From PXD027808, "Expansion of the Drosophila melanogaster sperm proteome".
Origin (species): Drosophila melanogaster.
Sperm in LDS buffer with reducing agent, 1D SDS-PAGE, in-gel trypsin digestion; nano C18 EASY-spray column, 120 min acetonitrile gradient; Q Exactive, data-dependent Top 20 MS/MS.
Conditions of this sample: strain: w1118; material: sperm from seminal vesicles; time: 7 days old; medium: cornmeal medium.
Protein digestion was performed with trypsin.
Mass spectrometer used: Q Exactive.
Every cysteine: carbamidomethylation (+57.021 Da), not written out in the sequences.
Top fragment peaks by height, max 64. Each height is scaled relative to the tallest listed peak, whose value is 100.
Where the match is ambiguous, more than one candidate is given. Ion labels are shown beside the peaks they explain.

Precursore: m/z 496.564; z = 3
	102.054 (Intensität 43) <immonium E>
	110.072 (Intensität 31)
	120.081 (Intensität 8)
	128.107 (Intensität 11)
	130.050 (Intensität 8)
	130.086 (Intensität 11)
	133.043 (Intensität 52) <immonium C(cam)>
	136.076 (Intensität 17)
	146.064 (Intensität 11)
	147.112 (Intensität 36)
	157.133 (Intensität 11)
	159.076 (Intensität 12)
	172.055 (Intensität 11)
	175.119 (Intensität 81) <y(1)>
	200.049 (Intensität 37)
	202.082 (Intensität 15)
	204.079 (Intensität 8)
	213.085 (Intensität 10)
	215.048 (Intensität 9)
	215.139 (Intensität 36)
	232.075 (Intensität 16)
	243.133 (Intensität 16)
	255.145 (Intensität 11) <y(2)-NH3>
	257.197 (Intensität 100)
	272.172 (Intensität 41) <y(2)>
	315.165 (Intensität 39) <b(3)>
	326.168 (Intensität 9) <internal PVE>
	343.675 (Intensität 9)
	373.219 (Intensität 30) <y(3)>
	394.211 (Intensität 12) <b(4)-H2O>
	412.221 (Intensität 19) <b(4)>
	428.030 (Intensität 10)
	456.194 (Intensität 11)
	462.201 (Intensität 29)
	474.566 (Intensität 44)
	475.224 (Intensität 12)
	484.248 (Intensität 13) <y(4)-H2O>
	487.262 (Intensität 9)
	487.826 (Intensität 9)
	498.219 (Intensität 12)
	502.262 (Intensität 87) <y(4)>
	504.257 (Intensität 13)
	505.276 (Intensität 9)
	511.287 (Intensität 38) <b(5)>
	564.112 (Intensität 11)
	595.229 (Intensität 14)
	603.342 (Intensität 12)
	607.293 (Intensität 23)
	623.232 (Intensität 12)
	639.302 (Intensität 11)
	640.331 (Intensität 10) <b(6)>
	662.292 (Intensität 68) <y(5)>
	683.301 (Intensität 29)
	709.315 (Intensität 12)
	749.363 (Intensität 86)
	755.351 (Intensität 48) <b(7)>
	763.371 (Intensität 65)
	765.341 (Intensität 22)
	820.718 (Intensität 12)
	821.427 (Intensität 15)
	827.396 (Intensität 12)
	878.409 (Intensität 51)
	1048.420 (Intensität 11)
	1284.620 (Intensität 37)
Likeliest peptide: KADPVEDACETPR
Estimated confidence: 99%
PTMs: only the fixed ones; Molecular formula: C60H98N18O24S; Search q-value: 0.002; Source protein: AT24804p (CG31025, Q6NN96); Protein's organism: Drosophila melanogaster; Measured neutral mass: 1486.670 Da; Order not fixed by the main ion series: K1-D3